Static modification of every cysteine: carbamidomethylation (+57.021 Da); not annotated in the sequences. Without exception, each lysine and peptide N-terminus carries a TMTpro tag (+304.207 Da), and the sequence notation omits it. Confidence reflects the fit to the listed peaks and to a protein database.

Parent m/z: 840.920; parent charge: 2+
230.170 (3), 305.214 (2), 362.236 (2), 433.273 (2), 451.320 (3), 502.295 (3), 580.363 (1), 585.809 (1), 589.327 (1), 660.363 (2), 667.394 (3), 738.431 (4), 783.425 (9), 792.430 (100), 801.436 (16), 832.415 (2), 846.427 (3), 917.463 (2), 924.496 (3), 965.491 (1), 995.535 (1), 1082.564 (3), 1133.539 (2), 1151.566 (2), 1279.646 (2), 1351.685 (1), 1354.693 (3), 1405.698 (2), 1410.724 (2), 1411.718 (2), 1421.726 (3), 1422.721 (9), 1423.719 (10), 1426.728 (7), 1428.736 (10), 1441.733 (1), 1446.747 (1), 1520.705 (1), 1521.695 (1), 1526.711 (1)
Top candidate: S(+79.97)QVSEEEGK (35%); alternatively SQVS(+79.97)EEEGK (25%); alternatively GT(+79.97)GVNSNSEK (10%)
Neutral mass: 1679.825 Da
Identified fragments, assuming the first:
451.320 → y1 +K
965.491 → y6-NH3
502.295 → b2-H3PO4
832.415 → precursor-NH3++
305.214 → whole tag

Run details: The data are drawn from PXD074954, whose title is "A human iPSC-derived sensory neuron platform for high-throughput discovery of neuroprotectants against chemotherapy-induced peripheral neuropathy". Organism(s): Homo sapiens. The study builds a human iPSC-derived sensory neuron model of paclitaxel-induced axon degeneration and screens kinase inhibitors for neuroprotection, identifying STE20 kinases (MAP4K4, MINK1, TNIK) as targets. This dataset holds the 24 high-pH reversed-phase fractions of one TMTpro 18plex phosphoproteome multiplex, in which the compared conditions are mixed within each run. Conditions of this sample: run type: fraction series; extract: Fe-NTA phosphopeptide enrichment; fraction: 9. Proteins were digested with trypsin. Instrument: Orbitrap Ascend; fragmentation: HCD.